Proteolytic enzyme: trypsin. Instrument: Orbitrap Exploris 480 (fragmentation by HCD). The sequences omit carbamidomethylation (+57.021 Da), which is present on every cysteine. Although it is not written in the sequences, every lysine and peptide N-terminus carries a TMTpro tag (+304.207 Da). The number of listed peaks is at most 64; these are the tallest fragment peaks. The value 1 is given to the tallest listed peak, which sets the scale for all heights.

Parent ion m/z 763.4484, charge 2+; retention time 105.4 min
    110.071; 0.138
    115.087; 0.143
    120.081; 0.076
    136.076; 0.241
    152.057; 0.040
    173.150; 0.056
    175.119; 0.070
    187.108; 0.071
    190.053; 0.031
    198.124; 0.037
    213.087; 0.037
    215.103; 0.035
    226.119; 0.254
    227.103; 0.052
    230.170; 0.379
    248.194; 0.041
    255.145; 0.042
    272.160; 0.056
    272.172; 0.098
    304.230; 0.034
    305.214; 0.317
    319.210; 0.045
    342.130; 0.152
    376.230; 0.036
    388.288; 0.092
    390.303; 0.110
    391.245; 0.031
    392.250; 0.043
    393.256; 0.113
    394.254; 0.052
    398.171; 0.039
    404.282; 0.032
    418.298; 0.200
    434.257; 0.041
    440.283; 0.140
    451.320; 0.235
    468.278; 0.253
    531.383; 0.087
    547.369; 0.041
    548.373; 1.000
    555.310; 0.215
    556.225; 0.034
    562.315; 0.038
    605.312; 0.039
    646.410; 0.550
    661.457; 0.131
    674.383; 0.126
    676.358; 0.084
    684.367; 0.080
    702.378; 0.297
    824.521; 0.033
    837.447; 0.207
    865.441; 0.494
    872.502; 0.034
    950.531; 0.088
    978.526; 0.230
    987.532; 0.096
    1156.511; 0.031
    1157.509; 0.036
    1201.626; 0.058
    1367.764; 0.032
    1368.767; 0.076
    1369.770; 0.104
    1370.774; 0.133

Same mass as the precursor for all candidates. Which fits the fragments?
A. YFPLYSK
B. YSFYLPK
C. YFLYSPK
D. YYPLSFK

YSFYLPK, option B.

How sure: near certain, 99%
Peak labels:
451.320 y1
548.373 y2
661.457 y3
824.521 y4
468.278 b1
555.310 b2
702.378 b3
865.441 b4
978.526 b5
684.367 b3-H2O
440.283 a1
674.383 a3
837.447 a4
950.531 a5
398.171 internal SFY
120.081 imm(F)
136.076 imm(Y)
305.214 whole tag